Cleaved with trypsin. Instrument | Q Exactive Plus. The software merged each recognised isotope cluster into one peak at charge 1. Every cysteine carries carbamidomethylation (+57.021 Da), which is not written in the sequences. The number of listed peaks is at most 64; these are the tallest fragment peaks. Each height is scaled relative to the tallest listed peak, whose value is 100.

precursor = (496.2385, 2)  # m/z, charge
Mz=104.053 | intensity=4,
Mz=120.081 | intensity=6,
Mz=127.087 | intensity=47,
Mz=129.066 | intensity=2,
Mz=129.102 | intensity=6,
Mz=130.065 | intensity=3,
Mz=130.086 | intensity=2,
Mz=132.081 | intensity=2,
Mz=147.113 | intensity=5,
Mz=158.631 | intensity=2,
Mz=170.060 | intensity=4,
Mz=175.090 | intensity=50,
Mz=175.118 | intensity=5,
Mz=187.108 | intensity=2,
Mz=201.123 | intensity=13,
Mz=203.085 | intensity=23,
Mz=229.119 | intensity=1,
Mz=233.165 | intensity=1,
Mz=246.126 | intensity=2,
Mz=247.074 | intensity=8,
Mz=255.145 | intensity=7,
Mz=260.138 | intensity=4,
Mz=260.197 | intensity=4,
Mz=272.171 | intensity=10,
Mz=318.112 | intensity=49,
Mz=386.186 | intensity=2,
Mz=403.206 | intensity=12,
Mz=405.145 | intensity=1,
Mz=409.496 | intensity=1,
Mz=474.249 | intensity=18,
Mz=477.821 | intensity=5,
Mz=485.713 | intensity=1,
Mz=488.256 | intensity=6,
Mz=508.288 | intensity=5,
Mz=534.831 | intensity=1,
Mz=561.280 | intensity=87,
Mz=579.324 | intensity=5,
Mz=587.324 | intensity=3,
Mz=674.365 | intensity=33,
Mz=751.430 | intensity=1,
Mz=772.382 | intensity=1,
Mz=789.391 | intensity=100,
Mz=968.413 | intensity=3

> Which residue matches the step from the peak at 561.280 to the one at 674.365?
For a gap of 113.085, the match is leucine or isoleucine (L/I), with residue mass 113.084.

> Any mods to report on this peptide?
No modification to report.

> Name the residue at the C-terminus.
R, arginine.

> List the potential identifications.
AMDISAMPR (99%)

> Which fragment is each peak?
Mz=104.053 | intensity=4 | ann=imm(M),
Mz=120.081 | intensity=6 | ann=n/a,
Mz=127.087 | intensity=47 | ann=n/a,
Mz=129.066 | intensity=2 | ann=n/a,
Mz=129.102 | intensity=6 | ann=n/a,
Mz=130.065 | intensity=3 | ann=n/a,
Mz=130.086 | intensity=2 | ann=n/a,
Mz=132.081 | intensity=2 | ann=n/a,
Mz=147.113 | intensity=5 | ann=n/a,
Mz=158.631 | intensity=2 | ann=n/a,
Mz=170.060 | intensity=4 | ann=n/a,
Mz=175.090 | intensity=50 | ann=a_2,
Mz=175.118 | intensity=5 | ann=y_1,
Mz=187.108 | intensity=2 | ann=n/a,
Mz=201.123 | intensity=13 | ann=internal IS,
Mz=203.085 | intensity=23 | ann=b_2,
Mz=229.119 | intensity=1 | ann=internal DI,
Mz=233.165 | intensity=1 | ann=n/a,
Mz=246.126 | intensity=2 | ann=n/a,
Mz=247.074 | intensity=8 | ann=internal MD,
Mz=255.145 | intensity=7 | ann=y_2-17,
Mz=260.138 | intensity=4 | ann=n/a,
Mz=260.197 | intensity=4 | ann=n/a,
Mz=272.171 | intensity=10 | ann=y_2,
Mz=318.112 | intensity=49 | ann=b_3,
Mz=386.186 | intensity=2 | ann=y_3-17,
Mz=403.206 | intensity=12 | ann=n/a,
Mz=405.145 | intensity=1 | ann=n/a,
Mz=409.496 | intensity=1 | ann=n/a,
Mz=474.249 | intensity=18 | ann=y_4,
Mz=477.821 | intensity=5 | ann=n/a,
Mz=485.713 | intensity=1 | ann=n/a,
Mz=488.256 | intensity=6 | ann=n/a,
Mz=508.288 | intensity=5 | ann=n/a,
Mz=534.831 | intensity=1 | ann=n/a,
Mz=561.280 | intensity=87 | ann=y_5,
Mz=579.324 | intensity=5 | ann=n/a,
Mz=587.324 | intensity=3 | ann=n/a,
Mz=674.365 | intensity=33 | ann=y_6,
Mz=751.430 | intensity=1 | ann=n/a,
Mz=772.382 | intensity=1 | ann=n/a,
Mz=789.391 | intensity=100 | ann=y_7,
Mz=968.413 | intensity=3 | ann=n/a

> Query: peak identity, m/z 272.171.
Peak at m/z 272.171, assigned y_2: the last 2 residues (PR), charge 1+.

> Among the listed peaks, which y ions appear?
y1, y2, y4, y5, y6 and y7.